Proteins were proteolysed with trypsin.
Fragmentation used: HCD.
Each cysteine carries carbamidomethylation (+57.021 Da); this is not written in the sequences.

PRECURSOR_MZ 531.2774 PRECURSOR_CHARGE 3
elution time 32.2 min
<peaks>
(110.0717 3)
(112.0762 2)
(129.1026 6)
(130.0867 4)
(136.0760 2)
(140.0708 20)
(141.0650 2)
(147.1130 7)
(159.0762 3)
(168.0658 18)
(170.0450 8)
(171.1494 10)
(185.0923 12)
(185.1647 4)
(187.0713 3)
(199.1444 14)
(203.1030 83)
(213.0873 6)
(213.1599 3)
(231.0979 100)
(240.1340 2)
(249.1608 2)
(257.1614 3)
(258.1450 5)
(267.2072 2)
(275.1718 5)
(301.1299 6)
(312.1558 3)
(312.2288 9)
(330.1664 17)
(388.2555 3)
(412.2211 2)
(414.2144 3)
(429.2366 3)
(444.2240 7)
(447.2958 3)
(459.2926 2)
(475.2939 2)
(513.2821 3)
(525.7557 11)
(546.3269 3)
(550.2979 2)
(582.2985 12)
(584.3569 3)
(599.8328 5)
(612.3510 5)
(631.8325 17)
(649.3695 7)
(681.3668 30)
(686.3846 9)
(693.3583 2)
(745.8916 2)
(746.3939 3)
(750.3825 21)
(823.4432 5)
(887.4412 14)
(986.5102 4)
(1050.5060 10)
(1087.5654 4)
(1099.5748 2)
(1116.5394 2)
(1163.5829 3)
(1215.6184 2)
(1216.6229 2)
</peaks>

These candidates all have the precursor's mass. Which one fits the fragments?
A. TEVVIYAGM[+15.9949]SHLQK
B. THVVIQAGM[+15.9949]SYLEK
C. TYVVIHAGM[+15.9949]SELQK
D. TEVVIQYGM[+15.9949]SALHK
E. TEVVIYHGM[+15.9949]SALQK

TEVVIYHGM[+15.9949]SALQK, labeled E. Looking at matched b and y ions, we get 16 for A, 2 for B, 4 for C, 11 for D and 19 for E.

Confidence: confident, 99%
Interpreted peaks: y1 147.1130 | y2 275.1718 | y3 388.2555 | y4 459.2926 | y5 546.3269 | y6 693.3583 | y7 750.3825 | y8 887.4412 | y8(2+) 444.2240 | y9 1050.5060 | y9(2+) 525.7557 | y10 1163.5829 | y10(2+) 582.2985 | y11(2+) 631.8325 | y12(2+) 681.3668 | y13(2+) 745.8916 | b2 231.0979 | b3 330.1664 | b4 429.2366 | y1-H2O 129.1026 | y1-NH3 130.0867 | y2-H2O 257.1614 | y2-NH3 258.1450 | y7-CH4SO 686.3846 | y8-CH4SO 823.4432 | y9-CH4SO 986.5102 | y10-CH4SO(2+) 550.2979 | y11-CH4SO(2+) 599.8328 | y12-CH4SO(2+) 649.3695 | b2-H2O 213.0873 | b3-H2O 312.1558 | a2 203.1030 | int(SA-H2O) 141.0650 | int(SA) 159.0762 | int(VV-CO) 171.1494 | int(VI-CO) 185.1647 | int(VV) 199.1444 | int(VI) 213.1599 | int(YH) 301.1299 | int(VVI) 312.2288 | int(IYH) 414.2144 | int(VVIY) 475.2939 | int(VIYH) 513.2821 | imm(H) 110.0717 | imm(Y) 136.0760 | y13(2+) M+1 746.3939